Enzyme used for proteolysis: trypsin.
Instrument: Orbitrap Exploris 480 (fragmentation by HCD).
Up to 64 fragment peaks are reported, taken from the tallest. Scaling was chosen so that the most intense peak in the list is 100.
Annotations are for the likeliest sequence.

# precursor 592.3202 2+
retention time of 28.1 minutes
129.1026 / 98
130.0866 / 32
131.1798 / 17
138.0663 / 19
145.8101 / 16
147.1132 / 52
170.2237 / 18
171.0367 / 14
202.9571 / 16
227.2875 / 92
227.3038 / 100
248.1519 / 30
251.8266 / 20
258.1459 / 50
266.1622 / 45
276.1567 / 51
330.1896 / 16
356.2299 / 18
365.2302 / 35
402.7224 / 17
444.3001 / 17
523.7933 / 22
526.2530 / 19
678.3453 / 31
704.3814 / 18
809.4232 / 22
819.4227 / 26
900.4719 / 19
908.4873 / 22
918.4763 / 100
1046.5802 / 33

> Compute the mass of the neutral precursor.
1182.626 Da, which is the difference m/z − 1.00728 multiplied by 2.

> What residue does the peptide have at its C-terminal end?
Lysine (K)

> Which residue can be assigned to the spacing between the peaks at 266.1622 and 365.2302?
Spacing 99.0680 -> valine (V), residue mass 99.0684.

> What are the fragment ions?
147.11 (y1 +K) | 276.16 (y2 +E) | 704.38 (y6) | 819.42 (y7 +D) | 918.48 (y8 +V) | 1046.58 (y9 +K) | 523.79 (y9^2+) | 266.16 (b2 +HK) | 365.23 (b3 +V) | 809.42 (b7) | 908.49 (b8 +V) | 129.10 (y1-18) | 130.09 (y1-17) | 258.15 (y2-18) | 900.47 (y8-18) | 248.15 (b2-18)

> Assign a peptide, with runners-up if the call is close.
HKVDIDTVEK
Chance of being right: 99%

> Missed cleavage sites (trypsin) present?
After K2; 1 in total.

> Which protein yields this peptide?
T-complex protein 1 subunit epsilon (CCT5, O04450), residues 260 to 269 (other genes whose proteins hold it: 1).